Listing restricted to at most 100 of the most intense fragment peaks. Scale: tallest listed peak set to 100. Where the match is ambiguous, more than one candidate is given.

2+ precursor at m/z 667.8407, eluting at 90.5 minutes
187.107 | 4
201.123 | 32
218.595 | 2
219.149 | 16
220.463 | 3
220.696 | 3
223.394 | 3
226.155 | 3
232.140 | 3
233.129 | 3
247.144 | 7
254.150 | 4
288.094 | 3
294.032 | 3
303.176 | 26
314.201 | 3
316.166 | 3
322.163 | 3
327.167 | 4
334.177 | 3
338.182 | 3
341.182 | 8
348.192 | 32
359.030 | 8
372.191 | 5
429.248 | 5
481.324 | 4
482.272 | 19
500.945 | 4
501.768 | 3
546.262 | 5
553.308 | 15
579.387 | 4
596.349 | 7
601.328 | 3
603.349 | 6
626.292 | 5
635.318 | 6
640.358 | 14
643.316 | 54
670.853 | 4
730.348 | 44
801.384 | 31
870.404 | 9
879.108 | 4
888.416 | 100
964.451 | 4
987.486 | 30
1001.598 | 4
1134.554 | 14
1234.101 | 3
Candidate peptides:
1. SLFVSASPAGDAGR (confidence 99%)
Mods: none
Monoisotopic mass: 1333.6626 Da
Precursor mass error: +3.2 ppm
Backbone bonds with an ion: 9 of 13
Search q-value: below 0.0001
Protein match: Lycopene cyclase, putative (CT0180, Q8KFZ0)
Matched peaks: y2 (232.140); y3 (303.176); y6 (546.262); y7 (643.316); y7++ (322.163); y8 (730.348); y9 (801.384); y10 (888.416); y11 (987.486); y12 (1134.554); b2 (201.123); b3 (348.192); y7-NH3 (626.292); y10-H2O (870.404); b4-H2O (429.248); internal-VS (187.107); internal-FV-CO (219.149); internal-FV (247.144); internal-FVS-H2O (316.166); internal-ASPA (327.167); internal-FVS (334.177)

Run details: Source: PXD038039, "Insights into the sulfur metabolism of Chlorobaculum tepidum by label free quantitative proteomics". The sample was obtained from Chlorobaculum tepidum TLS. Experimental condition: material: whole cell lysate; time: 40 hours post incubation. Proteins were proteolysed with trypsin. Fragmentation was done with HCD.